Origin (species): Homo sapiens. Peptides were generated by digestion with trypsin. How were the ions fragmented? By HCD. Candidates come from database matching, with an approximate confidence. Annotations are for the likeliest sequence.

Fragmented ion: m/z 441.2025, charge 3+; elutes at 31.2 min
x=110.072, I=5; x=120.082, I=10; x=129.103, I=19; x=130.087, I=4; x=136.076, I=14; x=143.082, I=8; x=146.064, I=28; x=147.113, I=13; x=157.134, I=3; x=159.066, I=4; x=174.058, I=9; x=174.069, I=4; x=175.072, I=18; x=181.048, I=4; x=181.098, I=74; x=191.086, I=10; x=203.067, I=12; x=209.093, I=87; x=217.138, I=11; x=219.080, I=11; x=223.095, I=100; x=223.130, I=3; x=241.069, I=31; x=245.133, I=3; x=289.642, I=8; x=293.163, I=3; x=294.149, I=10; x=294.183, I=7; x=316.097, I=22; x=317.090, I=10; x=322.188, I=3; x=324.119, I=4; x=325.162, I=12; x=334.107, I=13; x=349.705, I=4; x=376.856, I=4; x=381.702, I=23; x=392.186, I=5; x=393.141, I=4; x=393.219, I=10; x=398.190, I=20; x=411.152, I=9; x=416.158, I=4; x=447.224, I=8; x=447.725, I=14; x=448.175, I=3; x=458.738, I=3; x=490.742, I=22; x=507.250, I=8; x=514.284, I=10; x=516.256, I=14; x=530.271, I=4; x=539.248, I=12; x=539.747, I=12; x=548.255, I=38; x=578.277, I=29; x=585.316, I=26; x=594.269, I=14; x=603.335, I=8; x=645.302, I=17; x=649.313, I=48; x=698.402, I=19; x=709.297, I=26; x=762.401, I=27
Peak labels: 110.072 is immonium H | 120.082 is immonium F | 129.103 is y1-H2O | 130.087 is y1-NH3 | 147.113 is y1 | 209.093 is b2-H2O | 289.642 is y4^2+ | 293.163 is y5-CH4SO^2+ | 294.183 is y2 | 316.097 is int(DSM-H2O) | 322.188 is int(LAH) | 324.119 is b3-H2O | 325.162 is y5^2+ | 334.107 is int(DSM) | 349.705 is y6-CH4SO^2+ | 381.702 is y6^2+ | 398.190 is y10^3+ | 411.152 is b4-H2O | 447.224 is y7^2+ | 458.738 is y8-CH4SO^2+ | 490.742 is y8^2+ | 516.256 is y9-CH4SO^2+ | 539.248 is y9-H2O^2+ | 539.747 is y9-H2O^2+ isotope | 548.255 is y9^2+ | 578.277 is y4 | 585.316 is y5-CH4SO | 649.313 is y5 | 698.402 is y6-CH4SO | 762.401 is y6
Possible identities:
1) EPDSMLAHM[Oxidation]FK | secure
Modified residues: oxidation on M9 | Bond coverage: 9 of 10 | From protein: BTB/POZ domain-containing protein KCTD9 (KCTD9, Q7L273) | Location: 111-121 | Measured neutral mass: 1320.586 Da | Order taken from the database: H8-M9